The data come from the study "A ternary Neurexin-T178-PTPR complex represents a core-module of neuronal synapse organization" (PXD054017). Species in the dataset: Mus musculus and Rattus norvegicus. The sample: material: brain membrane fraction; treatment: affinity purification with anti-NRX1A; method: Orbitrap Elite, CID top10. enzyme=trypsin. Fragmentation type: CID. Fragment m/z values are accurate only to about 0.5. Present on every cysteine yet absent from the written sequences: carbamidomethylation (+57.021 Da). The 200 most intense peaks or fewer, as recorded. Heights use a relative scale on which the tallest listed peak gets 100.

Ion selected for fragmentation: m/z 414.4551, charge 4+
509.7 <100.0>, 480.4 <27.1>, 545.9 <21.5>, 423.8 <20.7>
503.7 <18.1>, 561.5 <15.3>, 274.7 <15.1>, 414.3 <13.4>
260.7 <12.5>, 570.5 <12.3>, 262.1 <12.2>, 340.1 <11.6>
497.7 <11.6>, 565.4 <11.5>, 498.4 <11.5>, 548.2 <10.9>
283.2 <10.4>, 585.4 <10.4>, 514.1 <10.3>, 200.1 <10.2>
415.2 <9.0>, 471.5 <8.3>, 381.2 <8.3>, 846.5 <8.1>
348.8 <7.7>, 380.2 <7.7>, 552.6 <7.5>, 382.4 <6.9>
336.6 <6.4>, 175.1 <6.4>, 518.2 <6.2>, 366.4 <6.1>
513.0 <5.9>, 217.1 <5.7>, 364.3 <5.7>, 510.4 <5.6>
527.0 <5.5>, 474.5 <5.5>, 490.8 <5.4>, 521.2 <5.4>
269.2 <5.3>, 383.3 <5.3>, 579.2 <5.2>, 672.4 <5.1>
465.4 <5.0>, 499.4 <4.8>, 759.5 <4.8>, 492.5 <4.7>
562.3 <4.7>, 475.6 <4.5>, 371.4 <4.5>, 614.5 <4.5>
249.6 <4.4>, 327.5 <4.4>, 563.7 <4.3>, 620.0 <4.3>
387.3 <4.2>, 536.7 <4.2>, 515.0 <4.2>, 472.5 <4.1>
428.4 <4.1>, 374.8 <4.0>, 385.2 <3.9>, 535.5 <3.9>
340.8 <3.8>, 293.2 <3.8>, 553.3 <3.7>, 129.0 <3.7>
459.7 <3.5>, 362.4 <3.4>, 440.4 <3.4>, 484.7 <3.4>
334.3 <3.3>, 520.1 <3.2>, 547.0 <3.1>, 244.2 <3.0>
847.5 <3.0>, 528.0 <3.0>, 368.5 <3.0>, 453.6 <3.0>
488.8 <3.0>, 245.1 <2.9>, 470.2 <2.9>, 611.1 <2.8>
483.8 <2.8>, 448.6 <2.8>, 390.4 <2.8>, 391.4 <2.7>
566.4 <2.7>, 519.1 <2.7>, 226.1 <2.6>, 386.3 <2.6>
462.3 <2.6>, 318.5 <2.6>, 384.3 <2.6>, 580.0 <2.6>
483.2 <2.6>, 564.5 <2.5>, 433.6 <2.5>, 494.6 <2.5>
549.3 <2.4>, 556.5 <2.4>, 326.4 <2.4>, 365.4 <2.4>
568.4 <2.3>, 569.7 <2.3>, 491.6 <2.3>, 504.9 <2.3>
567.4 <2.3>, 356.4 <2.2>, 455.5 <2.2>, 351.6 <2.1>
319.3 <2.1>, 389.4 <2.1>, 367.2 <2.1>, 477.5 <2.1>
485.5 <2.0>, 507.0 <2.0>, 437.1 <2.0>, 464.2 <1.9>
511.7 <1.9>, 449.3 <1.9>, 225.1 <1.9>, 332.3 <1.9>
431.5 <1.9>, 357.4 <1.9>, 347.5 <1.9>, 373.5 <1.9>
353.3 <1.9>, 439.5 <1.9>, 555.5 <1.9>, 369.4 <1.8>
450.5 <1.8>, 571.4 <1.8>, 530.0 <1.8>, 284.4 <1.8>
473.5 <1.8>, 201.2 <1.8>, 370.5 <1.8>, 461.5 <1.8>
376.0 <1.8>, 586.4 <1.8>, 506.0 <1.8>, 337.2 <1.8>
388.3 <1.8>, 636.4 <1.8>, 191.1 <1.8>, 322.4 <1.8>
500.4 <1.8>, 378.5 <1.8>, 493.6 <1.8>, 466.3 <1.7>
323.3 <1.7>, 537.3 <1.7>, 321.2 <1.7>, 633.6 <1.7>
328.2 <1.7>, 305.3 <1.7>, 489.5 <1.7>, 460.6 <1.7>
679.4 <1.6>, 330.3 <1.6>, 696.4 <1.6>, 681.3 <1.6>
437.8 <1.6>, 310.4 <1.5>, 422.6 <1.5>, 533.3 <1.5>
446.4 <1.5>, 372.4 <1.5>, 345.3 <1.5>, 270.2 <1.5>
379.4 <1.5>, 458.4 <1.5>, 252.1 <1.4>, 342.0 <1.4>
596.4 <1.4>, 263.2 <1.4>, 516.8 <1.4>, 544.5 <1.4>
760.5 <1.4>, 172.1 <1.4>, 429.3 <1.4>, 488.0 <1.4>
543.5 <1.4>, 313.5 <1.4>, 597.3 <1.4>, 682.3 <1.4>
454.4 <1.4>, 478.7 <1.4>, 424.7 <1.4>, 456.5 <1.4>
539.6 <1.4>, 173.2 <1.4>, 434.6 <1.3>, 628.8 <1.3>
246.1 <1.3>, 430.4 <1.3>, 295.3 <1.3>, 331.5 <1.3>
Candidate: KGGNAHMISSSSVHSR, 99%
Chemical formula: C66H111N25O23S
Calculated mass: 1653.8005 Da
Intensity explained: 34%
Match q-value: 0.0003
Neutral mass: 1653.791 Da
Order not fixed by the main ion series: G2-A5, S15-R16
Annotation: 262.1 is y2 +SR; 200.1 is y3++ +H; 498.4 is y4 +V; 585.4 is y5 +S; 672.4 is y6 +S; 759.5 is y7 +S; 846.5 is y8 +S; 423.8 is y8++; 480.4 is y9++ +I; 545.9 is y10++ +M; 509.7 is y15+++; 428.4 is b5; 565.4 is b6 +H; 381.2 is y3-H2O; 548.2 is b6-NH3; 570.5 is b12-H2O++; 283.2 is b6++ or y8+++; 429.3 is b5 13C; 499.4 is y4 13C; 549.3 is b6-NH3 13C; 566.4 is b6 13C; 586.4 is y5 13C; 760.5 is y7 13C; 847.5 is y8 13C